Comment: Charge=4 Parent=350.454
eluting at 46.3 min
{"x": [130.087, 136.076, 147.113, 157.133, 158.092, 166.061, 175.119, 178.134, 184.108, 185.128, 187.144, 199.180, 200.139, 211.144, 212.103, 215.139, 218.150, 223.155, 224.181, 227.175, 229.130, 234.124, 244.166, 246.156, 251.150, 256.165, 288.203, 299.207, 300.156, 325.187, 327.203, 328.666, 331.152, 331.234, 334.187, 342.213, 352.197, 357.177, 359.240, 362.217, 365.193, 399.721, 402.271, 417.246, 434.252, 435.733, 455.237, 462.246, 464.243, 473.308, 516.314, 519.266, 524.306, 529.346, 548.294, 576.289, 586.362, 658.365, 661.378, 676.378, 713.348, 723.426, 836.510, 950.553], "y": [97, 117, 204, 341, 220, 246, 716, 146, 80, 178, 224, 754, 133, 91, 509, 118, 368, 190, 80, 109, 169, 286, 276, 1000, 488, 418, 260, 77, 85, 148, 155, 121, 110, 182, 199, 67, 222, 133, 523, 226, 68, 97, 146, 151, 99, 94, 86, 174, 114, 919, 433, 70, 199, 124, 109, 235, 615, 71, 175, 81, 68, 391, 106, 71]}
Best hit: TLHPNIHGGILAR (confident)
Formula: C62H103N21O16 | Theoretical neutral mass: 1397.7892 Da | Intensity explained: 43% | Protein's organism: Cajanus cajan | Residues whose order the peaks leave open: T1-L2
Peak annotations: {"158.092": "y(1)-NH3", "175.119": "y(1)", "187.144": "a(2)", "215.139": "b(2)", "229.130": "y(2)-NH3", "246.156": "y(2)", "325.187": "PNI internal", "334.187": "b(3)-H2O", "342.213": "y(3)-NH3", "352.197": "b(3)", "359.240": "y(3)", "362.217": "y(7)^2", "365.193": "NIH internal", "435.733": "b(8)^2", "455.237": "b(9)-H2O^2", "462.246": "LHPN internal", "464.243": "b(9)^2", "519.266": "PNIHG internal", "524.306": "y(10)^2", "529.346": "y(5)", "576.289": "PNIHGG internal", "586.362": "y(6)", "658.365": "b(6)-H2O", "676.378": "b(6)", "723.426": "y(7)", "836.510": "y(8)", "950.553": "y(9)"}

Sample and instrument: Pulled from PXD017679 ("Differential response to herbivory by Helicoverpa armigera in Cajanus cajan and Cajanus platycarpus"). Sample species: Cajanus cajan. Enzymatic digestion was performed using trypsin. MS used: Q Exactive HF.